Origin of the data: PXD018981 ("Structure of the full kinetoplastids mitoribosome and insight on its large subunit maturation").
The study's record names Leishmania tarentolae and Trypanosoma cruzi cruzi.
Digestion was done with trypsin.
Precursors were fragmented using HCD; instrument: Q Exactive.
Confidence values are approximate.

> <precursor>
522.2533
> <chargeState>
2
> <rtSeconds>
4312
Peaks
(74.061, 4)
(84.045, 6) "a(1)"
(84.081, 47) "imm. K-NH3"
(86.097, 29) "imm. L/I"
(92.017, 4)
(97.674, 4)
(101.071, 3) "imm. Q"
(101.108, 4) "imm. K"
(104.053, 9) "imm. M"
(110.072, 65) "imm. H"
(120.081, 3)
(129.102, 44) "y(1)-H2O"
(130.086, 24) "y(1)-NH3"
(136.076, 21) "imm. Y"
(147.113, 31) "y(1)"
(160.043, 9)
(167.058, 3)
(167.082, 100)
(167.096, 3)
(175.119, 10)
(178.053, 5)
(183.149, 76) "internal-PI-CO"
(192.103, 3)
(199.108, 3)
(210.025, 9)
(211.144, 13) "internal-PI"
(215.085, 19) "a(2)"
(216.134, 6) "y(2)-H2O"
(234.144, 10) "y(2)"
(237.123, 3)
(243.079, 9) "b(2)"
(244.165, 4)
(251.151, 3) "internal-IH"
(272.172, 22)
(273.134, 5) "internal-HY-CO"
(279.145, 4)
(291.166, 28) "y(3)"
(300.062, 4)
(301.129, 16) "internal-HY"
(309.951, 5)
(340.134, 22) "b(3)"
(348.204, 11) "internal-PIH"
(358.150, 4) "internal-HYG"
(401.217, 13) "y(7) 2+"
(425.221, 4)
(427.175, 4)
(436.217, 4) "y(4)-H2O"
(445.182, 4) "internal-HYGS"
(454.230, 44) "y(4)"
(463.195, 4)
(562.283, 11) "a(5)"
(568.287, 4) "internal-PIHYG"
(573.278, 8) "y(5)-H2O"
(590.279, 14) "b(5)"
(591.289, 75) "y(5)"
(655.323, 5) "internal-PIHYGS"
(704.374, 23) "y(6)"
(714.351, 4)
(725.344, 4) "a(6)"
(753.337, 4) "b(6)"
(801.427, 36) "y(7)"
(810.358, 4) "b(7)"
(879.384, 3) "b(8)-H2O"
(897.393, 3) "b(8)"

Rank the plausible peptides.
(pyro)-QMPIHYGSK (very high, 99%)

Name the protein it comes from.
2-oxoisovalerate dehydrogenase subunit alpha (LtaPh_2116300, A0A640KG17, Leishmania tarentolae), residues 209 to 217.

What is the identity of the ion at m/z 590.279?
The peak at m/z 590.279 is the ion b(5), which here means the first 5 residues (QMPIH), charge 1+.

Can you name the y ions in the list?
y1, y2, y3, y4, y5, y6 and y7.

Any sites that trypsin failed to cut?
Missed cleavages: none.